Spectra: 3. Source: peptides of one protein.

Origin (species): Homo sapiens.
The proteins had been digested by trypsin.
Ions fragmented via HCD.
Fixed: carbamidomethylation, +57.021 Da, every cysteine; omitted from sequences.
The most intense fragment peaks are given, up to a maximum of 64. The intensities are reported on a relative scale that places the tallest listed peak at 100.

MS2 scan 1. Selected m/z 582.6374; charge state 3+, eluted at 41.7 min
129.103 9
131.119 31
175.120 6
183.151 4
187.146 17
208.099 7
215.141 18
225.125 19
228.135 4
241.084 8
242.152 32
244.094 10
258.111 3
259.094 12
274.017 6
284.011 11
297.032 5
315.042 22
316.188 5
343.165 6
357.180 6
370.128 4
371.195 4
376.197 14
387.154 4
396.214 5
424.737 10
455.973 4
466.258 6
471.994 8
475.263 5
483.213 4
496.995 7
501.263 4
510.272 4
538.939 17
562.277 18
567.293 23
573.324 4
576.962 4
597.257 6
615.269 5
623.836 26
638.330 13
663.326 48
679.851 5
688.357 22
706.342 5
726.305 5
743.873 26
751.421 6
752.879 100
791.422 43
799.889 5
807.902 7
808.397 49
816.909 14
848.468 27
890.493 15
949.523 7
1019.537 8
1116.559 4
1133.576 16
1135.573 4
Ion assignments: {"y1 +R": 175.120, "y3 +SN": 376.197, "y4 +W": 562.277, "y5 +T": 663.326, "y6 +K": 791.422, "y6 2+": 396.214, "y7 +V": 890.493, "y8 +E": 1019.537, "y8 2+": 510.272, "y9 +N": 1133.576, "y9 2+": 567.293, "y10 2+ +I": 623.836, "y11 2+ +E": 688.357, "y12 2+ +E": 752.879, "y13 2+ +Q": 816.909, "b2 +LQ": 242.152, "b3 +E": 371.195, "y8-H2O 2+": 501.263, "y9-NH3": 1116.559, "y12-H2O 2+": 743.873, "y13-H2O 2+": 807.902, "y13-NH3 2+": 808.397, "b2-NH3": 225.125, "b4-NH3": 483.213, "precursor-NH3 3+": 576.962, "internal IN": 228.135, "internal EE-H2O": 241.084, "internal NE": 244.094, "internal QE": 258.111, "internal EE": 259.094, "internal NEV": 343.165, "internal EIN": 357.180, "internal QEE": 387.154}
Candidate peptides:
- LQEEINEVKTWSNR: 99%

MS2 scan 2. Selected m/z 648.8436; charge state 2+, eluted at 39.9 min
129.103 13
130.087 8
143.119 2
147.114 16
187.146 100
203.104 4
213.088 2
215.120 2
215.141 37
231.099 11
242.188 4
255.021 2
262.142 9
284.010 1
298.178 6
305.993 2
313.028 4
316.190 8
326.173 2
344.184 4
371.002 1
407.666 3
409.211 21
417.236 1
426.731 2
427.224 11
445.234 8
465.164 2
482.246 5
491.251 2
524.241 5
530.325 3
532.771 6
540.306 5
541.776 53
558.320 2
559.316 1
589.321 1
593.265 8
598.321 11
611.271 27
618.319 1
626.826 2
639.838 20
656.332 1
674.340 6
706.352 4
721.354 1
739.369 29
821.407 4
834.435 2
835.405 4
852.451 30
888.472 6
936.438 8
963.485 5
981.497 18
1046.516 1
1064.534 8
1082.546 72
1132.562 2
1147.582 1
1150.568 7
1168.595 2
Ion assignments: {"y1 +K": 147.114, "y2 +D": 262.142, "y3 +F": 409.211, "y4 +D": 524.241, "y5 +S": 611.271, "y6 +K": 739.369, "y7 +L": 852.451, "y7 2+": 426.731, "y8 +E": 981.497, "y8 2+": 491.251, "y9 +T": 1082.546, "y9 2+": 541.776, "y10 2+ +L": 598.321, "b2 +TL": 215.141, "b3 +T": 316.190, "b4 +E": 445.234, "b5 +L": 558.320, "b8 +KSD": 888.472, "b10 +FD": 1150.568, "y1-H2O": 129.103, "y1-NH3": 130.087, "y5-H2O": 593.265, "y6-H2O": 721.354, "y7-H2O": 834.435, "y8-H2O": 963.485, "y8-H2O 2+": 482.246, "y9-H2O": 1064.534, "y9-H2O 2+": 532.771, "b3-H2O": 298.178, "b4-H2O": 427.224, "b5-H2O": 540.306, "b10-H2O": 1132.562, "a2": 187.146, "a4": 417.236, "a5": 530.325, "precursor-H2O 2+": 639.838, "internal TE-CO": 203.104, "internal TE-H2O": 213.088, "internal TE": 231.099, "internal LK": 242.188, "internal LTE-H2O": 326.173, "internal LTE": 344.184, "internal SDFD": 465.164}
Candidate peptides:
- TLTELKSDFDK: 99%

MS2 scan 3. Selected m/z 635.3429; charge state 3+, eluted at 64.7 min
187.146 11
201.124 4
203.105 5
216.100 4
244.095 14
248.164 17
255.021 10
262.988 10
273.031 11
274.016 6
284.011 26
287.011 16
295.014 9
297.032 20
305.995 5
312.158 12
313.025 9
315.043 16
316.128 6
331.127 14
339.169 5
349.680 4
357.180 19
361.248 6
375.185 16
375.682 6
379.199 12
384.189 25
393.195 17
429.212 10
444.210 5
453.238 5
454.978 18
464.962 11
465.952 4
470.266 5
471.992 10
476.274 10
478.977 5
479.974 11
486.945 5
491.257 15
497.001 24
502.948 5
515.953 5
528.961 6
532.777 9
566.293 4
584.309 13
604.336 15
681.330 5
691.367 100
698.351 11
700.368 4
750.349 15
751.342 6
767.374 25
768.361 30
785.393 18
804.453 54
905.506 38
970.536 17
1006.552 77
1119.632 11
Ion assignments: {"y2 +TK": 248.164, "y3 +I": 361.248, "y4 +D": 476.274, "y5 +Q": 604.336, "y6 +S": 691.367, "y7 +L": 804.453, "y8 +T": 905.506, "y9 +T": 1006.552, "y10 +L": 1119.632, "b2 +QD": 244.095, "b3 +I": 357.180, "b4 +L": 470.266, "b5 +N": 584.309, "b6 +N": 698.351, "b7 +S": 785.393, "b3-H2O": 339.169, "b4-NH3": 453.238, "b5-H2O": 566.293, "b6-NH3": 681.330, "b7-H2O": 767.374, "b7-NH3": 768.361, "a2": 216.100, "internal SL": 201.124, "internal TT": 203.105, "internal NNS": 316.128, "internal SQD": 331.127, "internal LNNS": 429.212, "internal LSQD": 444.210}
Candidate peptides:
- QDILNNSLTTLSQDITK: 99%

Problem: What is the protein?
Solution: Inhibitor of nuclear factor kappa-B kinase-interacting protein (IKBIP, Q70UQ0).

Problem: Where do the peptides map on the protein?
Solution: LQEEINEVKTWSNR (122-135), QDILNNSLTTLSQDITK (140-156), TLTELKSDFDK (245-255).

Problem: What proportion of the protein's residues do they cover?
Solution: Of 350 residues, they cover 42 (12%).